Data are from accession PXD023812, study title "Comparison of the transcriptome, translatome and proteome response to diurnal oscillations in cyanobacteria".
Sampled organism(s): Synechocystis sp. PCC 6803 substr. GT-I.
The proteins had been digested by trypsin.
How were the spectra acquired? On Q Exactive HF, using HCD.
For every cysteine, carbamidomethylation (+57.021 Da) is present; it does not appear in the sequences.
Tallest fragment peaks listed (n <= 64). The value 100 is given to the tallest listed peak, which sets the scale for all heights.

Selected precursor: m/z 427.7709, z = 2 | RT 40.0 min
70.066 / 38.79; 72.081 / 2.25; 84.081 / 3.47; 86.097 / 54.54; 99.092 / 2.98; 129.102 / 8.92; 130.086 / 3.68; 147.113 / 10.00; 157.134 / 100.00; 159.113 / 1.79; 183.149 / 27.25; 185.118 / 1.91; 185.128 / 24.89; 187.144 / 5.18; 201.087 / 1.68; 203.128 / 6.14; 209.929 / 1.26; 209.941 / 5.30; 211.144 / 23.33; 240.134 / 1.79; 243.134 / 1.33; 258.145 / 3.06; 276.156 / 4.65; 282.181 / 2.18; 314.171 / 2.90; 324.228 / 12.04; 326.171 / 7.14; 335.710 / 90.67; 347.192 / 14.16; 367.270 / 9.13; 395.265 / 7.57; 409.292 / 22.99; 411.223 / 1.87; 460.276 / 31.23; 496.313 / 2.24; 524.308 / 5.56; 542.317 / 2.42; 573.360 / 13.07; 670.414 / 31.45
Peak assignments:
a2	157.134
y6 2+	335.710
imm. L/I	86.097
imm. P	70.066
y6	670.414
y4	460.276
LP-CO internal	183.149
b2	185.128
LP internal	211.144
y3	347.192
y5	573.360
LPL internal	324.228
y1	147.113
a4	367.270
y1-H2O	129.102
b4	395.265
PLLAE internal	524.308
y2	276.156
y1-NH3	130.086
imm. K-NH3	84.081
y2-H2O	258.145
LAE internal	314.171
b3	282.181
AE internal	201.087
Putative IDs:
- ALPLLAEK, 99%
Precursor error: -0.1 ppm; Explained intensity: 89%; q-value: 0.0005; From protein: DNA topoisomerase 1 (topA, P73810)